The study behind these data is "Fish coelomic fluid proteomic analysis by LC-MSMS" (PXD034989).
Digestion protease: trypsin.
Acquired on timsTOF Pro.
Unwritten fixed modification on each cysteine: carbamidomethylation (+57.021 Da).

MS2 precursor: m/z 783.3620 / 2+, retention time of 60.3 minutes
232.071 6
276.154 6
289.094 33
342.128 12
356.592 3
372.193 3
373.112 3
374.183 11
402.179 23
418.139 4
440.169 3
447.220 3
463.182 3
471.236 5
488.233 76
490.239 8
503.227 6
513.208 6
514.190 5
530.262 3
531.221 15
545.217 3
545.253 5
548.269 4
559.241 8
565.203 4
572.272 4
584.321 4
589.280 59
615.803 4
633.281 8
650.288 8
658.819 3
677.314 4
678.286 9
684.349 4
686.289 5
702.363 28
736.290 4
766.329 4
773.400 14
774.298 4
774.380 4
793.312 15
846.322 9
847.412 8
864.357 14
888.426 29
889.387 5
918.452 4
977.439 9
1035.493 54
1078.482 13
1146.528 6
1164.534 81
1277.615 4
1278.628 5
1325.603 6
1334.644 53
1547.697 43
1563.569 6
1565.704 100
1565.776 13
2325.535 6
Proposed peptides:
1. CAGIEFDAITPDEK: 99%
Modified residues: only the fixed ones; Elemental formula: C67H104N16O25S; Calculated mass: 1564.7079 Da; Precursor mass error: +1.0 ppm; Explained intensity: 77%; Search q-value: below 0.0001; From protein: Hemopexin (hpxb, A0A8D0ARE1); Precursor neutral mass: 1564.709 Da; Stretches of unproven order: C1-A2, P11-D12, E13-K14
Fragment ions:
232.071 6 b(2)
276.154 6 y(2)
289.094 33 b(3)
342.128 12 int PDE
356.592 3 n/a
372.193 3 n/a
373.112 3 n/a
374.183 11 a(4)
402.179 23 b(4)
418.139 4 n/a
440.169 3 n/a
447.220 3 int GIEF
463.182 3 int EFDA
471.236 5 n/a
488.233 76 y(4)
490.239 8 n/a
503.227 6 a(5)
513.208 6 b(5)-H2O
514.190 5 n/a
530.262 3 n/a
531.221 15 b(5)
545.217 3 n/a
545.253 5 n/a
548.269 4 n/a
559.241 8 n/a
565.203 4 n/a
572.272 4 n/a
584.321 4 n/a
589.280 59 y(5)
615.803 4 n/a
633.281 8 n/a
650.288 8 n/a
658.819 3 y(12)-H2O(2+)
677.314 4 n/a
678.286 9 b(6)
684.349 4 y(6)-H2O
686.289 5 n/a
702.363 28 y(6)
736.290 4 n/a
766.329 4 n/a
773.400 14 y(7)
774.298 4 n/a
774.380 4 n/a
793.312 15 b(7)
846.322 9 n/a
847.412 8 n/a
864.357 14 b(8)
888.426 29 y(8)
889.387 5 n/a
918.452 4 n/a
977.439 9 b(9)
1035.493 54 y(9)
1078.482 13 b(10)
1146.528 6 y(10)-H2O
1164.534 81 y(10)
1277.615 4 y(11)
1278.628 5 y(11) 13C
1325.603 6 n/a
1334.644 53 y(12)
1547.697 43 n/a
1563.569 6 n/a
1565.704 100 p
1565.776 13 n/a
2325.535 6 n/a